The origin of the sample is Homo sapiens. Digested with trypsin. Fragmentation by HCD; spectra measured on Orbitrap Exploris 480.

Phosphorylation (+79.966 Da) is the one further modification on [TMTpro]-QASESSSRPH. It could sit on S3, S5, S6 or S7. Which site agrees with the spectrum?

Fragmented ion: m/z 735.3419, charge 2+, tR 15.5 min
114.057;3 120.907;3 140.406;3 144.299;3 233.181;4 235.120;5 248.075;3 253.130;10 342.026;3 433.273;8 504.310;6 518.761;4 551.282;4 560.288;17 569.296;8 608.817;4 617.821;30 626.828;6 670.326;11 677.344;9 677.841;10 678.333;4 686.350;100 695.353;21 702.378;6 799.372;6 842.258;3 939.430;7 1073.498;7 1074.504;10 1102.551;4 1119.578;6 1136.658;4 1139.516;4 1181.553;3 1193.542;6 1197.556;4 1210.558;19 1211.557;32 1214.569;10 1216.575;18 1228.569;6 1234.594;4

y(6)+ at 670.326 and y(7)+ at 799.372: consistent with S3, not with S5. Localization to S3 is in line with y(6)+ at 670.326 and y(7)+ at 799.372; localization to S6 is not. Fits S3, not S7: y(6)+ at 670.326 and y(7)+ at 799.372. The modification is placed on S3, which gives [TMTpro]-QAS[Phospho]ESSSRPH.

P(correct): 0.98
Peak annotations: [(253.13, "y(2)+"), (670.33, "y(6)+"), (799.37, "y(7)+"), (433.27, "b(1)+"), (504.31, "b(2)+"), (235.12, "y(2)-H2O+"), (939.43, "y(9)-H3PO4+"), (702.38, "b(4)-H3PO4+"), (1119.58, "b(8)-H3PO4+"), (560.29, "b(8)-H3PO4++"), (608.82, "b(9)-H3PO4++"), (686.35, "precursor-H3PO4++")]